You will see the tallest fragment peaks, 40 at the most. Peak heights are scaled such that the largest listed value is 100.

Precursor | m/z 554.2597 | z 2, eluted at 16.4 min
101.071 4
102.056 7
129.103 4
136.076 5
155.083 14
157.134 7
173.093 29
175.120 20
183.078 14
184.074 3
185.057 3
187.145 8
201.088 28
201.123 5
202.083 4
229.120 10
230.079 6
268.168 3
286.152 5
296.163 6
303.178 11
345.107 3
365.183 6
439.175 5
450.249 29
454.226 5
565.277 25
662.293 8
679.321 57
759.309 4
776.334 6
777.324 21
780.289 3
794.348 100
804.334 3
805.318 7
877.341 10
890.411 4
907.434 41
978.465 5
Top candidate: EALDNDFQR
P(correct): 99%
Mods: none | Formula: C46H70N14O18 | Mass error: +5.0 ppm | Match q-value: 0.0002
Assignments:
  101.071 Q immonium
  102.056 a1
  173.093 a2
  175.120 y1
  183.078 b2-H2O
  201.088 b2
  201.123 internal LD-CO
  202.083 internal DN-CO
  229.120 internal LD
  230.079 internal DN
  286.152 y2-NH3
  296.163 b3-H2O
  303.178 y2
  345.107 internal DND
  450.249 y3
  565.277 y4
  662.293 y5-NH3
  679.321 y5
  776.334 y6-H2O
  777.324 y6-NH3
  794.348 y6
  890.411 y7-NH3
  907.434 y7
  978.465 y8

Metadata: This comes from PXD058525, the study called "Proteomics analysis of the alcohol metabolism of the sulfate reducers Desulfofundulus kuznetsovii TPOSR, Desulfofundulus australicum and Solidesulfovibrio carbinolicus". Conditions of this sample: material: cells; genotype: wild type; treatment: electron donor: ethanol; dose: 20 mM; medium: sulfate basal medium with cobalt and vitamin B12; time: mid-exponential phase. Digestion was done with trypsin. Acquisition: HCD on Orbitrap Exploris 480.